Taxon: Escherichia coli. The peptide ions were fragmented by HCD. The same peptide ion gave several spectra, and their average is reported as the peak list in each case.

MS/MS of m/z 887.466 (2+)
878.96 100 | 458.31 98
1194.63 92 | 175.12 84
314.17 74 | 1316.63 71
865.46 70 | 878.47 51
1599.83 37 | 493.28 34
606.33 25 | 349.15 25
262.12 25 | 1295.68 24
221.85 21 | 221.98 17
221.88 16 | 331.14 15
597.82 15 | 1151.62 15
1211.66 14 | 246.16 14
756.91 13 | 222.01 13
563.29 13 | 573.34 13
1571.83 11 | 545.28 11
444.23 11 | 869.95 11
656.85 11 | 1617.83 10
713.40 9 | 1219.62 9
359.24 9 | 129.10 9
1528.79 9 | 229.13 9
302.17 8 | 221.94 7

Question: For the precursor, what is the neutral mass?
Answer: Applying (m/z − 1.00728) × 2 yields 1772.917 Da.

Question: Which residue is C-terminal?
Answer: Arginine (R)

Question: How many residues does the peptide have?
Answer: Residues: 15.

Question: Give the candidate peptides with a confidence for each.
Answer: FNSLTPEQQRDVIAR, 99%

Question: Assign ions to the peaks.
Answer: parent-NH3^2+ 878.96, y4 458.31, y10-NH3 1194.63, y1 175.12, b11 1316.63, parent-H2O^2+ 878.47, b14 1599.83, y8^2+ 493.28, y10^2+ 606.33, b3 349.15, b2 262.12, y11-NH3 1295.68, b3-H2O 331.14, y10-NH3^2+ 597.82, y10 1211.66, y2 246.16, y13^2+ 756.91, b5 563.29, y5 573.34, a14 1571.83, b5-H2O 545.28, b4-H2O 444.23, y11^2+ 656.85, y12^2+ 713.40, y3 359.24, b13 1528.79, y2-NH3 229.13, internal SLT 302.17